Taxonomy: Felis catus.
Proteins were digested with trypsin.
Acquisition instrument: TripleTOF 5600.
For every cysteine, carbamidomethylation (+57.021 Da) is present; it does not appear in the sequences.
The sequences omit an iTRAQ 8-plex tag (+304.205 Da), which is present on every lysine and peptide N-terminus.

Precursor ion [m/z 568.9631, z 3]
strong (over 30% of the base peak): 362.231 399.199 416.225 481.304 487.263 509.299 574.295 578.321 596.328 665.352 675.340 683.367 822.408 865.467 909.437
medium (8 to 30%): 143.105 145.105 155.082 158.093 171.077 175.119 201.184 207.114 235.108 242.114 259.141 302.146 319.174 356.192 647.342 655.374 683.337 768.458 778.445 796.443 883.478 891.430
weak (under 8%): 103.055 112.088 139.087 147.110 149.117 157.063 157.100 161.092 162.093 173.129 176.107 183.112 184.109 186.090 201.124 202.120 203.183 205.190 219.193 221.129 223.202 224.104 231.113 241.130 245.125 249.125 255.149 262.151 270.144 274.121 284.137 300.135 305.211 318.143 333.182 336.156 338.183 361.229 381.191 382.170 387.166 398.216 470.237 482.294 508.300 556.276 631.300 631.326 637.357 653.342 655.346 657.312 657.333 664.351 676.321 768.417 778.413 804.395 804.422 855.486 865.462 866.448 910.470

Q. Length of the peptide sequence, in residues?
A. 14 amino acid residues.

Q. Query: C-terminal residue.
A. R = arginine.

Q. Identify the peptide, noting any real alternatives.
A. GFSSLSFTSAPGSR [confident]

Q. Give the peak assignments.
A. y1 (175.119), y2 (262.151), y3 (319.174), y4 (416.225), y5 (487.263), y6 (574.295), y7 (675.340), y8 (822.408), y9 (909.437), b1 (362.231), b2 (509.299), b3 (596.328), b4 (683.367), b5 (796.443), b6 (883.478), y1-NH3 (158.093), y2-NH3 (245.125), y3-NH3 (302.146), y4-H2O (398.216), y4-NH3 (399.199), y5-NH3 (470.237), y6-H2O (556.276), y7-H2O (657.333), y8-H2O (804.395), y9-H2O (891.430), b3-H2O (578.321), b4-H2O (665.352), b5-H2O (778.445), b6-H2O (865.467), a2 (481.304), a4 (655.374), a5 (768.458), a6 (855.486), internal PG (155.082), internal SL-CO (173.129), internal SL-H2O (183.112), internal SL (201.124), internal FS-CO (207.114), internal FT-CO (221.129), internal PGS-H2O (224.104), internal FT-H2O (231.113), internal FS (235.108), internal PGS (242.114), internal FT (249.125), internal SFT-H2O (318.143), internal SFT (336.156), Imm-R-NH3 (112.088), intact tag (305.211)

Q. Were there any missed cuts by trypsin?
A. Zero missed sites.

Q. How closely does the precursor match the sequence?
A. The error is -6.5 ppm relative to the theoretical m/z of 568.9668.